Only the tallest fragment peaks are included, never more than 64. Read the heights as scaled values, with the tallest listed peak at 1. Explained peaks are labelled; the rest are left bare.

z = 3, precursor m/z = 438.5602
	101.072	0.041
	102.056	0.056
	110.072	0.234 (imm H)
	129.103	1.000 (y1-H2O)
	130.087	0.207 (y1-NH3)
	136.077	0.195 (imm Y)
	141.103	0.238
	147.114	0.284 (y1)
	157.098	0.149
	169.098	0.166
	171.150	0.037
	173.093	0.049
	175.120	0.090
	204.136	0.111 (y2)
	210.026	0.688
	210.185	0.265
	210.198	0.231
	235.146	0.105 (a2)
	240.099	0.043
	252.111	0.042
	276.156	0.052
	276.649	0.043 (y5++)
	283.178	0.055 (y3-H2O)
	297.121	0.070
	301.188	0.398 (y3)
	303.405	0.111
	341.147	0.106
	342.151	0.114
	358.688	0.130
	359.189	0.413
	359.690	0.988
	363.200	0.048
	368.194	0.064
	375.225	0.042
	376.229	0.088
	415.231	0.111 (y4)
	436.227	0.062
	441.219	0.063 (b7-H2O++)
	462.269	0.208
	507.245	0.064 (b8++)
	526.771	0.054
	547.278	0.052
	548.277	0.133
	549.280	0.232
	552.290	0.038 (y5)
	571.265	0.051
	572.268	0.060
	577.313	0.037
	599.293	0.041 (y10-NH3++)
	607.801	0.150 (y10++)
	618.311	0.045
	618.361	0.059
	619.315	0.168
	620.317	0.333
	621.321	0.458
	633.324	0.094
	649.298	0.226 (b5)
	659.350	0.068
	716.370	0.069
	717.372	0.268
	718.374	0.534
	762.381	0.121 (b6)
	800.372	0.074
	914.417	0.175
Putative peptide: VYDRDLHNPGK (confidence 0.99)
Modified residues: none | Theoretical neutral mass: 1312.6524 Da | Intensity explained: 31% | Cleavages seen: 7 of 10 | Taxon: Drosophila melanogaster | Precursor neutral mass: 1312.659 Da | Order not fixed by the main ion series: Y2-D5

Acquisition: Sample species: Drosophila melanogaster. enzyme=trypsin. Fragmentation | HCD.